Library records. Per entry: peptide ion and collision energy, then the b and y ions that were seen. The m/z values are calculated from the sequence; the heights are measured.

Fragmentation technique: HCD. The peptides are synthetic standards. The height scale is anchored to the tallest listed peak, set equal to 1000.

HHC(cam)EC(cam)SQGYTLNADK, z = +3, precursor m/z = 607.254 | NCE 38
147.113 431 "y1"
262.140 403 "y2"
275.125 1000 "b2"
282.603 339 "b4++"
333.177 491 "y3"
362.618 423 "b5++"
435.156 197 "b3"
447.220 736 "y4"
498.674 73 "b8++"
560.304 412 "y5"
564.198 675 "b4"
661.352 748 "y6"
724.229 206 "b5"
811.261 78 "b6"
824.415 237 "y7"
881.436 668 "y8"
996.341 63 "b8"

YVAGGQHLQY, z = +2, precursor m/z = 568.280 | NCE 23
182.081 98 "y1"
263.139 440 "b2"
310.140 29 "y2"
334.176 76 "b3"
391.198 8 "b4"
437.214 74 "y8++"
477.743 120 "b9++"
486.749 30 "y9++"
560.283 52 "y4"
745.363 50 "y6"
802.384 163 "y7"
826.421 46 "b8"
873.421 1000 "y8"
954.479 48 "b9"
972.490 50 "y9"

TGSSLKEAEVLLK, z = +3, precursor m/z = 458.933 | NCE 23
147.113 84 "y1"
159.076 316 "b2"
187.144 12 "y3++"
236.678 15 "y4++"
246.108 46 "b3"
260.197 67 "y2"
287.663 9 "b6++"
333.140 8 "b4"
336.718 13 "y6++"
352.185 34 "b7++"
373.281 90 "y3"
387.703 32 "b8++"
401.239 9 "y7++"
446.225 19 "b5"
452.225 50 "b9++"
465.287 60 "y8++"
472.349 98 "y4"
501.759 19 "b10++"
521.829 80 "y9++"
558.301 11 "b11++"
565.345 204 "y10++"
574.320 30 "b6"
601.392 71 "y5"
608.861 1000 "y11++"
637.372 950 "y12++"
672.429 62 "y6"
703.362 18 "b7"
774.399 10 "b8"
801.472 63 "y7"
903.442 22 "b9"
929.567 9 "y8"
1002.510 23 "b10"
1115.594 8 "b11"

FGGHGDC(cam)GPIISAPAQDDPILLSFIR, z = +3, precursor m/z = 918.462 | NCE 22
175.119 56 "y1"
479.808 55 "y8++"
499.711 130 "b10++"
522.303 169 "y4"
556.253 177 "b11++"
599.769 49 "b12++"
635.288 113 "b13++"
635.388 78 "y5"
742.909 1000 "y13++"
748.472 43 "y6"
778.428 107 "y14++"
783.362 62 "b16++"
821.944 100 "y15++"
840.875 78 "b17++"
878.486 65 "y16++"
958.608 143 "y8"
998.415 157 "b10"
1111.499 136 "b11"
1188.662 99 "y10"
1269.568 340 "b13"
1316.721 88 "y11"
1387.758 74 "y12"
1484.811 372 "y13"

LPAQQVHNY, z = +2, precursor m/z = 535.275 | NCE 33
182.081 111 "y1"
211.144 121 "b2"
282.181 40 "b3"
296.124 166 "y2"
387.716 63 "b7++"
410.240 18 "b4"
433.183 383 "y3"
444.738 101 "b8++"
478.733 1000 "y8++"
532.251 119 "y4"
538.298 46 "b5"
637.367 63 "b6"
660.310 121 "y5"
774.426 53 "b7"
788.369 164 "y6"
859.406 509 "y7"
956.458 219 "y8"

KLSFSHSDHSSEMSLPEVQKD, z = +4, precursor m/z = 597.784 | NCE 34
134.045 414 "y1"
242.186 129 "b2"
262.140 605 "y2"
263.141 88 "b7+++"
358.185 1000 "y6++"
390.198 153 "y3"
414.727 26 "y7++"
448.206 75 "b12+++"
458.243 102 "y8++"
489.267 222 "y4"
520.251 78 "b9++"
520.896 50 "b14+++"
563.319 67 "b5"
563.767 67 "b10++"
607.283 85 "b11++"
618.309 165 "y5"
671.805 544 "b12++"
715.362 768 "y6"
737.325 210 "b13++"
780.841 294 "b14++"
902.437 75 "b8"
915.478 149 "y8"
950.431 59 "b17++"
1039.496 54 "b9"

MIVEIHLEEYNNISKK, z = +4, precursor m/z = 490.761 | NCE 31
147.113 348 "y1"
197.127 35 "y5+++"
238.166 28 "y4++"
245.132 571 "b2"
275.208 176 "y2"
295.187 39 "y5++"
352.208 79 "y6++"
362.240 1000 "y3"
433.740 94 "y7++"
458.905 73 "y11+++"
473.243 34 "b4"
475.324 334 "y4"
496.600 78 "y12+++"
498.261 30 "y8++"
547.781 36 "b9++"
562.783 34 "y9++"
572.637 317 "y14+++"
589.367 392 "y5"
605.310 71 "b15+++"
619.325 196 "y10++"
687.854 854 "y11++"
703.410 325 "y6"
723.386 75 "b6"
744.396 511 "y12++"
799.898 311 "b13++"
808.918 623 "y13++"
858.452 432 "y14++"
866.473 136 "y7"
965.512 29 "b8"
995.516 180 "y8"
1094.555 95 "b9"
1124.558 290 "y9"
1237.642 198 "y10"
1374.701 29 "y11"

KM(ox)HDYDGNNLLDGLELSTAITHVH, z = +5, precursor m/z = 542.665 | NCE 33
156.077 539 "y1"
255.145 83 "y2"
276.138 26 "b2"
289.156 9 "y8+++"
303.672 12 "y5++"
339.190 32 "y6++"
346.147 8 "b5++"
364.479 9 "b9+++"
389.714 28 "y7++"
392.204 110 "y3"
403.661 47 "b6++"
413.197 16 "b3"
432.171 47 "b7++"
433.230 65 "y8++"
489.193 291 "b8++"
489.772 48 "y9++"
493.252 188 "y4"
546.214 1000 "b9++"
554.293 36 "y10++"
602.756 230 "b10++"
606.336 108 "y5"
610.835 16 "y11++"
639.346 33 "y12++"
677.373 114 "y6"
691.287 17 "b5"
696.859 72 "y13++"
745.322 32 "b13++"
753.402 27 "y14++"
778.421 101 "y7"
806.314 19 "b6"
863.335 11 "b7"
865.453 192 "y8"
977.378 37 "b8"
978.537 74 "y9"
1091.421 18 "b9"
1107.579 42 "y10"